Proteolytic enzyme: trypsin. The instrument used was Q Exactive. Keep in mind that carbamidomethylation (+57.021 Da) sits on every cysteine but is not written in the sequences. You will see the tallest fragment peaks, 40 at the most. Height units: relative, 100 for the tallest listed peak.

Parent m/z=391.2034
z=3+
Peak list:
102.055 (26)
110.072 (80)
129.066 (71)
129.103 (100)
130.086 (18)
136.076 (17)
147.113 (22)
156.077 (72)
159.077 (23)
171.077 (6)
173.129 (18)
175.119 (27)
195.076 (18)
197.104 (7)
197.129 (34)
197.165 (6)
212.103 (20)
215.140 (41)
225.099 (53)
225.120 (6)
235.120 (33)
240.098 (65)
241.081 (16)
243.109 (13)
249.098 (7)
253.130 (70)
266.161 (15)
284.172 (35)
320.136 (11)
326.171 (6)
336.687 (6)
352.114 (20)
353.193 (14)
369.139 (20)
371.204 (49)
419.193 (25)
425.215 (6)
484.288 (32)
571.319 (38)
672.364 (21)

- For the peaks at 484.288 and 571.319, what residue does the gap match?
  A gap of 87.031 fits serine (S), residue mass 87.032.

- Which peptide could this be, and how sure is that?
    EQEITSLSHK | 0.99

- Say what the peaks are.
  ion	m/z
a1	102.055
imm. H	110.072
y1-18	129.103
y1-17	130.086
y1	147.113
b2-18	240.098
b2-17	241.081
y2-18	266.161
y2	284.172
y6(2+)	336.687
y3-18	353.193
b3-18	369.139
y3	371.204
internal SLSH	425.215
y4	484.288
y5	571.319
y6	672.364

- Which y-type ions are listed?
  y1, y2, y3, y4, y5 and y6.

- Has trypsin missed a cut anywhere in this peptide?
  Count: 0.

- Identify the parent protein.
  Tropomyosin (tpm, V5ILA3), residues 40 to 49.